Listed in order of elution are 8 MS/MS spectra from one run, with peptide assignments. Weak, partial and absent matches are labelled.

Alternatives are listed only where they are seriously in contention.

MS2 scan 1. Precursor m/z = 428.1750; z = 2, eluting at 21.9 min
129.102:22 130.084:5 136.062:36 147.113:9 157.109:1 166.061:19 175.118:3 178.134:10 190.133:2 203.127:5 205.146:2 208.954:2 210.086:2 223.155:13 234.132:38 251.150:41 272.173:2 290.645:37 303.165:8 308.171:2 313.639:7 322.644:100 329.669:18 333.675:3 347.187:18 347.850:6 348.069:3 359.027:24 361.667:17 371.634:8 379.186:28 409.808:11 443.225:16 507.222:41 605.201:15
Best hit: LHGM[+15.9949]SS[+79.9663]K 0.55; LHGM[+15.9949]S[+79.9663]SK 0.45
Organism: Homo sapiens
Peaks accounted for for the leading candidate: y1-H2O (129.102), y1-NH3 (130.084), y1 (147.113), a2 (223.155), b2 (251.150), y3-H3PO4 (303.165), b3 (308.171), y6-H3PO4++ (322.644), y6++ (371.634), prec-H3PO4++ (379.186), y5-H3PO4 (507.222), y5 (605.201)

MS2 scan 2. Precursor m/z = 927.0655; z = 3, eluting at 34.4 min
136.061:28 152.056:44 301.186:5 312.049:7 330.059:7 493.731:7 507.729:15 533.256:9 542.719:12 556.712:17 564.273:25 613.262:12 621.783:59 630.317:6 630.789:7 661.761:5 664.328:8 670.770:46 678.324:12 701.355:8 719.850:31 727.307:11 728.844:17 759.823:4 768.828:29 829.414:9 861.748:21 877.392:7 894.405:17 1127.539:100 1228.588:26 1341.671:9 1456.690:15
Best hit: S[+79.9663]RSHTS[+79.9663]EGAHLDITPNSGAAGNSAGPK 0.30; S[+79.9663]RS[+79.9663]HTSEGAHLDITPNSGAAGNSAGPK 0.25; S[+79.9663]RSHT[+79.9663]SEGAHLDITPNSGAAGNSAGPK 0.15; SRS[+79.9663]HTS[+79.9663]EGAHLDITPNSGAAGNSAGPK 0.10
Peaks accounted for for the leading candidate: y3 (301.186), b10-H3PO4++ (556.712), y13++ (564.273), b11-H3PO4++ (613.262), y7 (630.317), b12-H3PO4++ (670.770), y8 (701.355), y16-H2O++ (719.850), b13-H3PO4++ (727.307), y10 (829.414), prec-H3PO4+++ (894.405), y13 (1127.539), y14 (1228.588), y15 (1341.671), y16 (1456.690)

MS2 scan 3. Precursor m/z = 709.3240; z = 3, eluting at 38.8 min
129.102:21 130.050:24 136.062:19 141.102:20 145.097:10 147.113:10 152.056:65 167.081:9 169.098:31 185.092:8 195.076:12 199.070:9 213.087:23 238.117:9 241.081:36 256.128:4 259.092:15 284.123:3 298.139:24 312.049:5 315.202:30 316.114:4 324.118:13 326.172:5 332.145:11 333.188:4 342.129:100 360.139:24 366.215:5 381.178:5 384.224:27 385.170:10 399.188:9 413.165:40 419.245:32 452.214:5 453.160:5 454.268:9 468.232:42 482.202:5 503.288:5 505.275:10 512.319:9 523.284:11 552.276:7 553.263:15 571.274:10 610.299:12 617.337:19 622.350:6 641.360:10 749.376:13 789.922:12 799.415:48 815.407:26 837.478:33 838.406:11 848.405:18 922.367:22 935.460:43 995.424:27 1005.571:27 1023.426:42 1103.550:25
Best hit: no confident match

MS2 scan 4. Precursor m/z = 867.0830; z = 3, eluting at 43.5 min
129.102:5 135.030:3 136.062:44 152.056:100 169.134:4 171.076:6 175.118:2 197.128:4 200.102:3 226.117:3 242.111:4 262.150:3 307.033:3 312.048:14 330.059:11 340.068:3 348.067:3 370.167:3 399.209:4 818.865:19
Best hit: none found

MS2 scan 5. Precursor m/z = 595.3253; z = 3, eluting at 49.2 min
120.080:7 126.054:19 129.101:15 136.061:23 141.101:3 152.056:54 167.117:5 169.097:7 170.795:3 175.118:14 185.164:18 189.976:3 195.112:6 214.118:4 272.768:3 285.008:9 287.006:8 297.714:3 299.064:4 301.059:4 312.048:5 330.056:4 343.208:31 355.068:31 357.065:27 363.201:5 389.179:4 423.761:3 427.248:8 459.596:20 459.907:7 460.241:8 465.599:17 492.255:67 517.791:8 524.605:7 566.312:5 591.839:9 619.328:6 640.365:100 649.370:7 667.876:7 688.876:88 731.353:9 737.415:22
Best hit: no confident match

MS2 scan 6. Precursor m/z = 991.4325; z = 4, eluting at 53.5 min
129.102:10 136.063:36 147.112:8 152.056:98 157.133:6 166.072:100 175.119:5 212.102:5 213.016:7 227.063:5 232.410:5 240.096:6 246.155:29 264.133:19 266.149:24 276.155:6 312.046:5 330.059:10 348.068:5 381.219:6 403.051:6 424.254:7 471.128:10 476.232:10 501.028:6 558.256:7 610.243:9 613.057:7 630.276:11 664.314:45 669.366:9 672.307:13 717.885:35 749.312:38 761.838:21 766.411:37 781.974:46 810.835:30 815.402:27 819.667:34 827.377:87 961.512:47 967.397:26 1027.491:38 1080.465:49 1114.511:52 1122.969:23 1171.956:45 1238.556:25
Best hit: no confident match

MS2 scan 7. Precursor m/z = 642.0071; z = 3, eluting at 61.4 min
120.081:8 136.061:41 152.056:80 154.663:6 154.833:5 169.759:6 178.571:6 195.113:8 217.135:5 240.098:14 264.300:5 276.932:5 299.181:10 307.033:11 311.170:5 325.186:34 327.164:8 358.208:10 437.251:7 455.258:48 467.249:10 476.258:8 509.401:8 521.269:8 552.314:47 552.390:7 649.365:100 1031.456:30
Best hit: no peptide assigned

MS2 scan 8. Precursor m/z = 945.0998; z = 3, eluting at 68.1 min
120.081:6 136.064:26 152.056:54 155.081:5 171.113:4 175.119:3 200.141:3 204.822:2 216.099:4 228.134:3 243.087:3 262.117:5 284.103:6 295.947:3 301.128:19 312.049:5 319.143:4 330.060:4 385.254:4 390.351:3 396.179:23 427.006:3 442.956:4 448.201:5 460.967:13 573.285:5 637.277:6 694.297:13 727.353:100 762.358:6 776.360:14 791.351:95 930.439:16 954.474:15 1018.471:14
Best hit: YHFSNLVS[+79.9663]PTNLSQFNLPGPSMM[+15.9949]R 0.45; YHFSNLVS[+79.9663]PTNLSQFNLPGPSM[+15.9949]MR 0.40; YHFSNLVSPTNLS[+79.9663]QFNLPGPSM[+15.9949]MR 0.05
Organism: Homo sapiens
Peaks accounted for for the leading candidate: imm F (120.081), int PG (155.081), y1 (175.119), int TN (216.099), int NL (228.134), int FN (262.117), b2 (301.128), y5++ (319.143), y7++ (396.179), b3 (448.201), y5 (637.277), y6 (694.297), y7-CH4SO (727.353), b6 (762.358), y7 (791.351), b8-H3PO4 (930.439), y9-CH4SO (954.474), y9 (1018.471)

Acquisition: The sample material stems from Homo sapiens. Recorded for this sample: material: cancer cell line. Digestion enzyme: trypsin. Instrument = Q Exactive Plus.